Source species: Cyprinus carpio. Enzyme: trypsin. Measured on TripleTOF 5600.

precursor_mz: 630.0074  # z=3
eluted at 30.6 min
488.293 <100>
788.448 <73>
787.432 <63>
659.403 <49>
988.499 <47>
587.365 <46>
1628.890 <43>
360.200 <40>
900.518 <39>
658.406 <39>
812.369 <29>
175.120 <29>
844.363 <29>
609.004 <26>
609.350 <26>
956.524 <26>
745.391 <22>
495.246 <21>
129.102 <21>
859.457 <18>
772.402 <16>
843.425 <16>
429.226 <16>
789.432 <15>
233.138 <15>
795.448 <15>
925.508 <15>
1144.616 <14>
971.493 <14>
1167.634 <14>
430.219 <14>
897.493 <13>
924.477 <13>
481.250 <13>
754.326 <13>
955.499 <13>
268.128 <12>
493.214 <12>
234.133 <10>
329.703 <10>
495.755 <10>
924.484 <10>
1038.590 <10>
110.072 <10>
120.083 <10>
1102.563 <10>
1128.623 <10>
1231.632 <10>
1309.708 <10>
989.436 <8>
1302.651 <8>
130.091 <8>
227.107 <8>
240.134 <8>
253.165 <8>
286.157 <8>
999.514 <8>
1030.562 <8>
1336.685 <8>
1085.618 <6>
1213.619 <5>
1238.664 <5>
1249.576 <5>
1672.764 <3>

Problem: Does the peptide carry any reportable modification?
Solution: Yes. To be listed: oxidation on M1.

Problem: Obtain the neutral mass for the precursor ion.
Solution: Evaluating 3 × (m/z − 1.00728) gives 1887.000 Da.

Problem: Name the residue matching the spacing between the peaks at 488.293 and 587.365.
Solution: Difference 99.072, in line with valine (V) (residue mass 99.068).

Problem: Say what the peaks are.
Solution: y1 = 175.120; y3 = 360.200; y4 = 488.293; y5 = 587.365; y6 = 658.406; y6^2+ = 329.703; y7 = 787.432; y8 = 900.518; b6 = 745.391; b7 = 859.457; b7^2+ = 430.219; b8 = 988.499; y2-17 = 286.157; b7-64 = 795.448

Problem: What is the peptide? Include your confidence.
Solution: M(+15.99)ISRLQNEIEAVKGQR (firm)

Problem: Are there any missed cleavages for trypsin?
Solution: 2 skipped, after R4 and K13.

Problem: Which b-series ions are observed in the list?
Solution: b6, b7 and b8.

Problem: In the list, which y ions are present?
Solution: y1, y3, y4, y5, y6, y7 and y8.

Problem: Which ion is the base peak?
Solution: Assignment for m/z 488.293: y4, i.e. the last 4 residues (KGQR), charge 1+.